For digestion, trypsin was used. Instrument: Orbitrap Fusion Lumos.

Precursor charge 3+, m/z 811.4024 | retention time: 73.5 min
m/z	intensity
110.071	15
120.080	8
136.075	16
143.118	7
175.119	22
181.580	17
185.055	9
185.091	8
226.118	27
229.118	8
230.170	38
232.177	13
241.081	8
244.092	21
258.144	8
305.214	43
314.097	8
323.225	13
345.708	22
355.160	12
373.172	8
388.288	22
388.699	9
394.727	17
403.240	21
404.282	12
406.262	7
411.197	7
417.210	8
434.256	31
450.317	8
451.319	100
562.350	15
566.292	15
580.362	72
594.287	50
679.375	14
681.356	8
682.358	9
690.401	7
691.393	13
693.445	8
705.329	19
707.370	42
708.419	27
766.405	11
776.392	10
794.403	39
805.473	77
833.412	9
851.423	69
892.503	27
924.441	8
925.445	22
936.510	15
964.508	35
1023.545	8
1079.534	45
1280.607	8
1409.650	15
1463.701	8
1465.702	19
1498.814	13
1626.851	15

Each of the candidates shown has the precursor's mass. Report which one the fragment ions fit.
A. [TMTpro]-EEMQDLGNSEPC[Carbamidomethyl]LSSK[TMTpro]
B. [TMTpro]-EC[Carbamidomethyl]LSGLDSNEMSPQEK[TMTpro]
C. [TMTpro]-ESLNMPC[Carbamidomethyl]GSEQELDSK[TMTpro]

Best fit: B

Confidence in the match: confident, 99%
Interpreted peaks: y1 = 451.32, y2 = 580.36, y3 = 708.42, y4 = 805.47, y4++ = 403.24, y5 = 892.50, y6 = 1023.55, b1 = 434.26, b2 = 594.29, b3 = 707.37, b4 = 794.40, b5 = 851.42, b6 = 964.51, b7 = 1079.53, b9 = 1280.61, b10 = 1409.65, y2-H2O = 562.35, y3-NH3 = 691.39, y3-H2O++ = 345.71, y4-NH3++ = 394.73, b4-H2O = 776.39, b5-H2O = 833.41, a1 = 406.26, a2 = 566.29, a3 = 679.38, a4 = 766.41, a6 = 936.51, int. SP = 185.09, int. PQ = 226.12, int. LD = 229.12, int. NE = 244.09, int. LSG = 258.14, int. PQE = 355.16, int. SGLD = 373.17, intact tag = 305.21